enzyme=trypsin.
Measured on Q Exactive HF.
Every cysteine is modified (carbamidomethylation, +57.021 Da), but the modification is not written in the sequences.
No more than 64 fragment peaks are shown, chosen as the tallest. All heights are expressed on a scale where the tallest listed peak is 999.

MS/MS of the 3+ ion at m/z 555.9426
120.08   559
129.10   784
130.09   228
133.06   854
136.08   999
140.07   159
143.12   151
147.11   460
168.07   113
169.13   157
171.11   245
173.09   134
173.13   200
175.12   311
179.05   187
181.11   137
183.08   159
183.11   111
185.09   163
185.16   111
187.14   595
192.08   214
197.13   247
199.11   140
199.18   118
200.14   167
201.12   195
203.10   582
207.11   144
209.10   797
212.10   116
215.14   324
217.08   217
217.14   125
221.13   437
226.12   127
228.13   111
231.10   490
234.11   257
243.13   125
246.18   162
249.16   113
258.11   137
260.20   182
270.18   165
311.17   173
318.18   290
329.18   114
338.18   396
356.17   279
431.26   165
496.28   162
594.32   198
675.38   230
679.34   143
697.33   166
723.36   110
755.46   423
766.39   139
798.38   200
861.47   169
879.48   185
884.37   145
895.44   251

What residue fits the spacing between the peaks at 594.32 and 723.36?
The residue matching the gap of 129.04 is glutamate (E), residue mass 129.04.

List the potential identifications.
1. LGLHEEYTEYLGNK - 99%

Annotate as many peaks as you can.
136.08: imm Y
129.10: y1-H2O
147.11: y1
318.18: y3
171.11: b2
130.09: y1-NH3
594.32: y5
431.26: y4
143.12: a2
679.34: b6
723.36: y6

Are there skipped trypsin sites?
Zero missed sites.